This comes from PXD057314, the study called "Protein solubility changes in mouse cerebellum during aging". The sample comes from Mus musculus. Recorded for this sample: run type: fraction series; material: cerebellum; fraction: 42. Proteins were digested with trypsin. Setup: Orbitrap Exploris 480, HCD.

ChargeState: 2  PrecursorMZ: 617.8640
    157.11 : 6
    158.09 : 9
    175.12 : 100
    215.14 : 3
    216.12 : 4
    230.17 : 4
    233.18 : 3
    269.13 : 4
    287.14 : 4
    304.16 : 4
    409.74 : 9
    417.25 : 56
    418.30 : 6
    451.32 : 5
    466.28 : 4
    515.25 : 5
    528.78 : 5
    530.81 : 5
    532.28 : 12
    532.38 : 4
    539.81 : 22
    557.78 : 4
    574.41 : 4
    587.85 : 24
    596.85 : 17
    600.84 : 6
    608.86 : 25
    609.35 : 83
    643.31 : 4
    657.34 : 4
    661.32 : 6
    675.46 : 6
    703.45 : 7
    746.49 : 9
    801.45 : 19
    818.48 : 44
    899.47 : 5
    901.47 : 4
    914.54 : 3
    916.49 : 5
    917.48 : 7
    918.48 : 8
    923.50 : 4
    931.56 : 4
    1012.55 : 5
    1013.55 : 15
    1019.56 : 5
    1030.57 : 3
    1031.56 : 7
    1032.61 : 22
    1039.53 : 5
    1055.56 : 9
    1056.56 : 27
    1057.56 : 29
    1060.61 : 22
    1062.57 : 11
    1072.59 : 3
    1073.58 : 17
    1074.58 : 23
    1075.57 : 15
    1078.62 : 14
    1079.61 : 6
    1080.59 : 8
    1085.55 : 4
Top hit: [+304.2071]-LREDLER
Confidence: almost certain
Elemental formula: C46[13C]7H92N14[15N]2O17; Matched intensity: 57%; Residues whose order the peaks leave open: none
Explained peaks: 175.12: y1, 304.16: y2, 417.25: y3, 532.28: y4, 661.32: y5, 418.30: b1, 574.41: b2, 703.45: b3, 818.48: b4, 409.74: b4²⁺, 931.56: b5, 466.28: b5²⁺, 1060.61: b6, 530.81: b6²⁺, 157.11: y1-H2O, 158.09: y1-NH3, 287.14: y2-NH3, 515.25: y4-NH3, 643.31: y5-H2O, 801.45: b4-NH3, 914.54: b5-NH3, 675.46: a3, 1032.61: a6, 608.86: p-H2O²⁺, 609.35: p-NH3²⁺